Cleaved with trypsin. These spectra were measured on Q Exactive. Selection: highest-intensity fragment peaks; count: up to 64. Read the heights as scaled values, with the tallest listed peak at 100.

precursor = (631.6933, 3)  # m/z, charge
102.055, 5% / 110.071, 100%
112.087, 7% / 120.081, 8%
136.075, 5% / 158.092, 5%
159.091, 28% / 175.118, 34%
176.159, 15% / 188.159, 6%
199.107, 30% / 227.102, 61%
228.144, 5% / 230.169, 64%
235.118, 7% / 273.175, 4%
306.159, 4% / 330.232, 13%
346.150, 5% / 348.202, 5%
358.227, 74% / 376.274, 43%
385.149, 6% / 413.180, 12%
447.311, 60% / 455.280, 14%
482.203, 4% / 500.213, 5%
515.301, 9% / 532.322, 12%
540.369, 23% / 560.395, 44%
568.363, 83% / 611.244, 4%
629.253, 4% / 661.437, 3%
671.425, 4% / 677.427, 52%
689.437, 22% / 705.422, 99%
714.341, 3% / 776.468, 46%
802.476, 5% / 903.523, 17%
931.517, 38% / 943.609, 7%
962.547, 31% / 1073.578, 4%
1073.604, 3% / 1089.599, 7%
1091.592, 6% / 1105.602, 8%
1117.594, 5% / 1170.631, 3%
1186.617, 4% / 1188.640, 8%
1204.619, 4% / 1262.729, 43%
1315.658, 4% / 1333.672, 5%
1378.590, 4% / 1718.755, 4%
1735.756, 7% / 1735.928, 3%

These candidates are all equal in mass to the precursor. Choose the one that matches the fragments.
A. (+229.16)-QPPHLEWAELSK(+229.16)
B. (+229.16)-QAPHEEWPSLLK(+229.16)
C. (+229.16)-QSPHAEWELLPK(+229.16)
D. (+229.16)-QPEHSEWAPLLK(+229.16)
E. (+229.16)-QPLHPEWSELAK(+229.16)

It is E, (+229.16)-QPLHPEWSELAK(+229.16). The number of matched b and y ions is 11 for A, 3 for B, 2 for C, 3 for D and 17 for E.

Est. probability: 99%
Peak labels: 102.055 = Imm-E | 110.071 = Imm-H | 159.091 = Imm-W | 199.107 = internal PE-CO | 227.102 = internal PE | 230.169 = cleaved tag | 235.118 = internal HP | 330.232 = a1 | 348.202 = internal PLH | 358.227 = b1 | 376.274 = y1 | 413.180 = internal PEW | 447.311 = y2 | 455.280 = b2 | 500.213 = internal PEWS | 540.369 = a3 | 560.395 = y3 | 568.363 = b3 | 629.253 = internal PEWSE | 671.425 = y4-H2O | 677.427 = a4 | 689.437 = y4 | 705.422 = b4 | 776.468 = y5 | 802.476 = b5 | 903.523 = a6 | 931.517 = b6 | 962.547 = y6 | 1073.578 = y7-H2O | 1089.599 = a7 | 1091.592 = y7 | 1117.594 = b7 | 1170.631 = y8-H2O | 1186.617 = b8-H2O | 1188.640 = y8 | 1204.619 = b8 | 1315.658 = b9-H2O | 1333.672 = b9